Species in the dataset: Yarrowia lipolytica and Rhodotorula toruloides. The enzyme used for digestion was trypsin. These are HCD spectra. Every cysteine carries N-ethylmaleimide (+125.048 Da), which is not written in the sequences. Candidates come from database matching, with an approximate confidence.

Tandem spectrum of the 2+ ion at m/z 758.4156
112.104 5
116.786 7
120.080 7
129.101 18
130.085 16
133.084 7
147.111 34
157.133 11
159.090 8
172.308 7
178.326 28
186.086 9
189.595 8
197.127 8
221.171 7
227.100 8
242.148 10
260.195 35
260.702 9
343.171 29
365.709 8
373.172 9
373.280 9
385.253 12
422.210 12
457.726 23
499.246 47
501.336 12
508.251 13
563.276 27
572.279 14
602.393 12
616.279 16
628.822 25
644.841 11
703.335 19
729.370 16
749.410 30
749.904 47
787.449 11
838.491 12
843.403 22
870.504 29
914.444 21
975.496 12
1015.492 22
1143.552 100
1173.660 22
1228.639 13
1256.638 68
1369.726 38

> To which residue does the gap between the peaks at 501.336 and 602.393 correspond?
The gap equals 101.057 and corresponds to threonine (T), which has a residue mass of 101.048.

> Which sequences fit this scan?
RADSWLNATQILK
Match confidence: 99%

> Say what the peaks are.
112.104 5 n/a
116.786 7 n/a
120.080 7 n/a
129.101 18 y1-18
130.085 16 y1-17
133.084 7 n/a
147.111 34 y1
157.133 11 n/a
159.090 8 immonium W
172.308 7 n/a
178.326 28 n/a
186.086 9 internal-NA
189.595 8 n/a
197.127 8 n/a
221.171 7 n/a
227.100 8 n/a
242.148 10 internal-QI
260.195 35 y2
260.702 9 n/a
343.171 29 b3
365.709 8 n/a
373.172 9 n/a
373.280 9 y3
385.253 12 n/a
422.210 12 b7^2
457.726 23 b8^2
499.246 47 b9-18^2
501.336 12 y4
508.251 13 b9^2
563.276 27 b10-18^2
572.279 14 b10^2
602.393 12 y5
616.279 16 b5
628.822 25 b11^2
644.841 11 y11^2
703.335 19 n/a
729.370 16 b6
749.410 30 prec-18^2
749.904 47 prec-17^2
787.449 11 n/a
838.491 12 n/a
843.403 22 b7
870.504 29 n/a
914.444 21 b8
975.496 12 n/a
1015.492 22 b9
1143.552 100 b10
1173.660 22 y10
1228.639 13 a11
1256.638 68 b11
1369.726 38 b12

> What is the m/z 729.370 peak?
The ion b6 accounts for m/z 729.370: the first 6 residues (RADSWL), charge 1+.